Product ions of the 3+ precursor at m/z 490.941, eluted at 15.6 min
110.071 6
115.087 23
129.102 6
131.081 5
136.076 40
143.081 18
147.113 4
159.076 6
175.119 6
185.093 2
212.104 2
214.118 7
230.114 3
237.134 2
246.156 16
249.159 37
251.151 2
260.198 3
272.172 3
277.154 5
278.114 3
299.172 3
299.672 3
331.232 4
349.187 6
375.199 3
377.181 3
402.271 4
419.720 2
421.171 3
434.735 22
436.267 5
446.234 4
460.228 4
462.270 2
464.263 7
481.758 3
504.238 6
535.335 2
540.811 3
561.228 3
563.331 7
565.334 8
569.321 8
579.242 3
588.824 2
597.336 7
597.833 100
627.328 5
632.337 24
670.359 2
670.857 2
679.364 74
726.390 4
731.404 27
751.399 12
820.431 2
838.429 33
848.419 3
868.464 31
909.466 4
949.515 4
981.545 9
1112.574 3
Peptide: IYGGVLHVKEEAR
Match probability: 0.99
Modified residues: none | Intensity explained: 66% | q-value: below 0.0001 | Source protein: Uncharacterized protein (Amuc_2133, B2UPR4) | Position in protein: 173-185 | Taxon: Akkermansia muciniphila | Neutral mass: 1469.801 Da
Assignments: 110.071 imm. H, 136.076 imm. Y, 175.119 y1, 214.118 int GGV, 237.134 int HV, 246.156 y2, 249.159 a2, 251.151 int LH, 277.154 b2, 278.114 int YGG, 375.199 y3, 377.181 int YGGV, 434.735 y7++, 504.238 y4, 540.811 y9++, 569.321 y10++, 588.824 y11-H2O++, 597.833 y11++, 632.337 y5, 670.359 y12-H2O++, 670.857 y12-NH3++, 679.364 y12++, 731.404 y6, 868.464 y7, 981.545 y8
Probable second peptide in the scan: AASADYAALK [z=2] - 143.081 b2, 147.113 y1, 230.114 b3, 260.198 y2, 331.232 y3, 402.271 y4, 565.334 y5, 579.242 b6, 751.399 y7, 838.429 y8, 909.466 y9

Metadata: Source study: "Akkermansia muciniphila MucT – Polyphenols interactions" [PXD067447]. Source species: Akkermansia muciniphila ATCC BAA-835. Recorded for this sample: strain: MucT (ATCC BAA-835); material: cells; medium: basal medium; treatment: vehicle control; time: 21 h. The digesting enzyme was trypsin. The spectra come from Orbitrap Exploris 480, and fragmentation was by HCD.